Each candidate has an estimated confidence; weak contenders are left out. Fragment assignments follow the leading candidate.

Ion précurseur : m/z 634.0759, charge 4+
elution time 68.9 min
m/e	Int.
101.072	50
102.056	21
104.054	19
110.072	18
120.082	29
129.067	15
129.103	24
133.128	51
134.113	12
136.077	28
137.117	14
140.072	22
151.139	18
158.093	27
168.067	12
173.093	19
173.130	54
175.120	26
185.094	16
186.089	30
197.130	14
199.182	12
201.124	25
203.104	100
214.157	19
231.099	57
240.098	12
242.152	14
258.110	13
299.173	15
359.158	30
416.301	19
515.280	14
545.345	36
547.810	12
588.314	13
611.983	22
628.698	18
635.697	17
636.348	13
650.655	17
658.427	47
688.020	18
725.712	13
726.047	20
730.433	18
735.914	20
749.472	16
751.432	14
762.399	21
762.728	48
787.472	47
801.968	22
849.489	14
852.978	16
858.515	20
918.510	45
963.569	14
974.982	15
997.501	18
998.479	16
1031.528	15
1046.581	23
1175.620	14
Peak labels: 175.120 (y1), 416.301 (y3), 545.345 (y4), 658.427 (y5), 787.472 (y6), 918.510 (y7), 1046.581 (y8), 1175.620 (y9), 588.314 (y9^2), 611.983 (y14^3), 974.982 (y15^2), 1031.528 (y16^2), 688.020 (y16^3), 725.712 (y17^3), 231.099 (b2), 359.158 (b3), 158.093 (y1-17), 515.280 (y8-17^2), 636.348 (y10-17^2), 203.104 (a2), 214.157 (internal-QL-28), 240.098 (internal-EQ-18), 242.152 (internal-QL), 258.110 (internal-EQ), 101.072 (immonium Q), 102.056 (immonium E), 104.054 (immonium M), 726.047 (y17^3 M+1)
Proposed peptide: TEQLLDC[Carbamidomethyl]KQELEQMEIELKR
Confidence in the match: 99%
Other possibilities: none found
Molecular formula: C106H181N29O38S2 | Mass error: +7.1 ppm | Cleavages seen: 13 of 19 | Source protein: Girdin (CCDC88A, Q3V6T2) | Residues: 271-290 | Order not shown by the fragments: T1-E2, C7-L11, L18-K19

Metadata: Origin (species): Homo sapiens. The study asks which proteins lenalidomide targets for ubiquitination and degradation in myeloid cells relevant to del(5q) myelodysplastic syndrome. Triplex SILAC-labelled cells treated with DMSO or lenalidomide at several doses were mixed and analysed both after diGly (K-ε-GG) ubiquitin remnant enrichment and at the whole proteome level, each with two label-swapped replicates and basic reversed-phase fractionation. Experimental condition: extract: whole proteome; method: triplex SILAC (light/medium/heavy), basic reversed-phase fractionation, Q Exactive; silac mix: light DMSO, medium lenalidomide 1 uM, heavy lenalidomide 10 uM; fraction: 22. Digestion: trypsin. For these spectra the fragmentation method was HCD.